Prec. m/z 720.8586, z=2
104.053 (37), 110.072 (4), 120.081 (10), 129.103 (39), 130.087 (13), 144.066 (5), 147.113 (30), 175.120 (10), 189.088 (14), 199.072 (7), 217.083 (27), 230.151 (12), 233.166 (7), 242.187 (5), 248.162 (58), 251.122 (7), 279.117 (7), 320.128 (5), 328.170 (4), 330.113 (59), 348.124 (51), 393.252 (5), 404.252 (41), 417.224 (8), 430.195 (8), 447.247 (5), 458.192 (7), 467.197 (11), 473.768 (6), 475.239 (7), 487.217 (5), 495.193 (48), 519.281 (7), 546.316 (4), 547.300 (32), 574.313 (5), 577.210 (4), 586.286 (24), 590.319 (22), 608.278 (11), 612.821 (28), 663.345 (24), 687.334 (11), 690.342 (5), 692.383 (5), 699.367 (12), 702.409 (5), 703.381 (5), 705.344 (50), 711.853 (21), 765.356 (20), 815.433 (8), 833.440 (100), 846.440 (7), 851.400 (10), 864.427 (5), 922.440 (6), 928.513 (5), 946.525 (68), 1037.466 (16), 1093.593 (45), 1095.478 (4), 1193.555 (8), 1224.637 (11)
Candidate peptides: {"DTMFIKDADGVTK": "99%"}
Mods: none
Monoisotopic mass: 1439.6966 Da
Error: +4.2 ppm
Share of listed intensity explained: 86%
Cleavages seen: 11 of 12
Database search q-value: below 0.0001
Protein match: Phosphoenolpyruvate synthase (ppsA, Q6LY97)
Residues: 249-261
Observed mass: 1439.703 Da
Residues the ladder does not order: G10-V11
Fragment assignments: 104.053 imm. M; 120.081 imm. F; 129.103 y(1)-H2O+; 130.087 y(1)-NH3+; 147.113 y(1)+; 189.088 a(2)+; 199.072 b(2)-H2O+; 217.083 b(2)+; 230.151 y(2)-H2O+; 242.187 internal-IK; 248.162 y(2)+; 251.122 internal-MF-CO; 279.117 internal-MF; 320.128 a(3)+; 330.113 b(3)-H2O+; 348.124 b(3)+; 404.252 y(4)+; 417.224 y(8)++; 430.195 internal-KDAD; 467.197 a(4)+; 473.768 y(9)++; 495.193 b(4)+; 519.281 y(5)+; 547.300 y(10)++; 590.319 y(6)+; 608.278 b(5)+; 612.821 y(11)++; 663.345 y(12)++; 687.334 y(7)-H2O+; 705.344 y(7)+; 711.853 parent-H2O++; 815.433 y(8)-H2O+; 833.440 y(8)+; 851.400 b(7)+; 922.440 b(8)+; 928.513 y(9)-H2O+; 946.525 y(9)+; 1037.466 b(9)+; 1093.593 y(10)+; 1193.555 b(11)+; 1224.637 y(11)+

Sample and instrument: Species listed for the study: Nitratidesulfovibrio vulgaris str. Hildenborough and Methanococcus maripaludis S2. Experimental condition: material: whole cells; medium: CCMA medium, anaerobic, 37 °C; time: stationary phase. Protein digestion was performed with trypsin. Precursors were fragmented using HCD; instrument: Orbitrap Exploris 480.